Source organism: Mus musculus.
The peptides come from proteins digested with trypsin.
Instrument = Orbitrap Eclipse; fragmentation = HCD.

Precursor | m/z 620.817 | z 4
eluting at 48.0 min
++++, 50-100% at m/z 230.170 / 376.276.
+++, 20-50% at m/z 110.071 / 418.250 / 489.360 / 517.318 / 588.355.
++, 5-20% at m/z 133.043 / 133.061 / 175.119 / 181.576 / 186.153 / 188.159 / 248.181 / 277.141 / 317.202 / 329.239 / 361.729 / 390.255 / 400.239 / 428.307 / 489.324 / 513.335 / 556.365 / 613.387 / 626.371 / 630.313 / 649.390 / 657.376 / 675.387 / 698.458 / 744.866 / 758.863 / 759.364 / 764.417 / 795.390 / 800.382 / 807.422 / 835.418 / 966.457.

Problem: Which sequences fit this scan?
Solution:
1. [TMT6plex]-STVASC[Carbamidomethyl]MHRQETVDC[Carbamidomethyl]LK[TMT6plex] (prob. 99%)

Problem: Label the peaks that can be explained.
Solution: 110.071 -> imm. H, 133.043 -> imm. C(cam), 230.170 -> whole tag, 317.202 -> b1, 376.276 -> y1, 390.255 -> a2, 400.239 -> b2-H2O, 418.250 -> b2, 489.324 -> a3, 489.360 -> y2, 517.318 -> b3, 588.355 -> b4, 630.313 -> b9 2+, 649.390 -> y3, 657.376 -> b5-H2O, 675.387 -> b5, 758.863 -> b11 2+, 759.364 -> b11 2+ iso1, 764.417 -> y4, 800.382 -> b12-H2O 2+, 807.422 -> a6, 835.418 -> b6, 966.457 -> b7

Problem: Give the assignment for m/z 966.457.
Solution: The peak at m/z 966.457 is the ion b7, which here means the first 7 residues (STVASCM), charge 1+.